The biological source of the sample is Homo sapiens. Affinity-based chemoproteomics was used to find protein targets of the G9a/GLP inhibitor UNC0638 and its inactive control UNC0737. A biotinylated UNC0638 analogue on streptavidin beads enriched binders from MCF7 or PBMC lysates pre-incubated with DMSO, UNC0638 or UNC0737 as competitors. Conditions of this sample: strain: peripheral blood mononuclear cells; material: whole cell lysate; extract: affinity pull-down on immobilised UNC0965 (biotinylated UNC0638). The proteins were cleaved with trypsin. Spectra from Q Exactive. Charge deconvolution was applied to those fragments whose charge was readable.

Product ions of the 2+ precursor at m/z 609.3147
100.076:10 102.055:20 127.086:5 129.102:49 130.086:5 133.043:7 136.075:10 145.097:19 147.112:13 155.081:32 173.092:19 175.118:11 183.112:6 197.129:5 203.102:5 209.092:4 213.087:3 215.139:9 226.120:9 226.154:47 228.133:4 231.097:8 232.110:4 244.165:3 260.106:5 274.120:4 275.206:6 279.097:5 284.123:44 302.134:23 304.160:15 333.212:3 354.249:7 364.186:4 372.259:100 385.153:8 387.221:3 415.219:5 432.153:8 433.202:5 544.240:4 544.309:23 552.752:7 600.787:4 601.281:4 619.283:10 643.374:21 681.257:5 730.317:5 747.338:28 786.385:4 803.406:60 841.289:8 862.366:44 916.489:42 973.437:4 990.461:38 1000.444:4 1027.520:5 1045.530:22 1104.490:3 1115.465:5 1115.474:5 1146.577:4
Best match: ATEIC(+57.02)VGDPKK
ID confidence: 0.99
Molecular formula: C51H88N14O18S | Calculated mass: 1216.6122 Da | Share of listed intensity explained: 68% | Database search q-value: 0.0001 | From protein: Granzyme H (GZMH, P20718) | Position in protein: 183-193 | Precursor neutral mass: 1216.615 Da | Residues the ladder does not order: G7-D8
Annotation: E immonium 102.055, y1-H2O 129.102, y1-NH3 130.086, C(cam) immonium 133.043, a2 145.097, y1 147.112, b2-H2O 155.081, b2 173.092, TE-CO internal 203.102, DP internal 213.087, PK internal 226.154, TE internal 231.097, C(+57.02)V-CO internal 232.110, C(+57.02)V internal 260.106, IC(+57.02) internal 274.120, y2 275.206, b3-H2O 284.123, b3 302.134, y3-H2O 354.249, y3 372.259, a4 387.221, b4 415.219, C(+57.02)VGD internal 432.153, y5 544.309, y6 643.374, y7-NH3 786.385, y7 803.406, y8 916.489, y9-H2O 1027.520, y9 1045.530, y10 1146.577